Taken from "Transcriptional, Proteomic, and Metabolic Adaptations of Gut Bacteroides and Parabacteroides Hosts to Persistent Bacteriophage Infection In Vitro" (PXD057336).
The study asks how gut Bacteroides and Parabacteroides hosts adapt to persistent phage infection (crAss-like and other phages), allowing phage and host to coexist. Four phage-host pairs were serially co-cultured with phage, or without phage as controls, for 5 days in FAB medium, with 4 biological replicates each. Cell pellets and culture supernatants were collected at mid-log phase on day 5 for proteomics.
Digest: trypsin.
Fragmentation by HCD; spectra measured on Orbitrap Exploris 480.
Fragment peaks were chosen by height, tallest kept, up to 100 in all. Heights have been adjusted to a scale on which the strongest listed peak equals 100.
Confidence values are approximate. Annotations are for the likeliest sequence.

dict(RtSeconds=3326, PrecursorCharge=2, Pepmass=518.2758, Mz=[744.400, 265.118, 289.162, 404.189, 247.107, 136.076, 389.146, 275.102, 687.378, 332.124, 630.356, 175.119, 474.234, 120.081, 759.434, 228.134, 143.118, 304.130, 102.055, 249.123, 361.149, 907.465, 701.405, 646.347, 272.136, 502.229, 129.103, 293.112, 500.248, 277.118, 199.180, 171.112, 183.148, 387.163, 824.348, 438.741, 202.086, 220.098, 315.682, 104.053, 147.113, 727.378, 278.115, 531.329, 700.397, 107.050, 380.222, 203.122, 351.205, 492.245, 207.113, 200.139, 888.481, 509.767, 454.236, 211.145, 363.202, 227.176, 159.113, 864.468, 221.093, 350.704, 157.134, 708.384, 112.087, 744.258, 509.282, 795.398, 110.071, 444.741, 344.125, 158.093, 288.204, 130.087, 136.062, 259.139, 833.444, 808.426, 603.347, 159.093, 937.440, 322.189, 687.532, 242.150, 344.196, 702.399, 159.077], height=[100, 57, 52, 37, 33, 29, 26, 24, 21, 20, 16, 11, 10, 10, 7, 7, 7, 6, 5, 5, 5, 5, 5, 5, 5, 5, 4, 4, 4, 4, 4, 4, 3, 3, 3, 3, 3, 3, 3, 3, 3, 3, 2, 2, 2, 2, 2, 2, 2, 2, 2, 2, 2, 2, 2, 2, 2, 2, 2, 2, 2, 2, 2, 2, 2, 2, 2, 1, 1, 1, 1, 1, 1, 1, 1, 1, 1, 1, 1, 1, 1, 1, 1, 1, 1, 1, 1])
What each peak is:
175.119  y1 +R
531.329  y4 +LKD
646.347  y5 +D
759.434  y6 +L
380.222  y6++
888.481  y7 +E
444.741  y7++
277.118  b2 +FE
158.093  y1-NH3
272.136  y2-H2O
249.123  a2
509.767  precursor-NH3++
102.055  E immonium
112.087  R-NH3 immonium
120.081  F immonium
First choice: FELDLKDR (moderate); or EYILLDGGR (very low)
More than one sequence is compatible with the scan.
Likely interfering peptide: EYGGLLDNR (2+, m/z 518.76): y2 289.162, b2 293.112, y3 404.189, y5 630.356, y6 687.378, y7 744.400, y8 907.465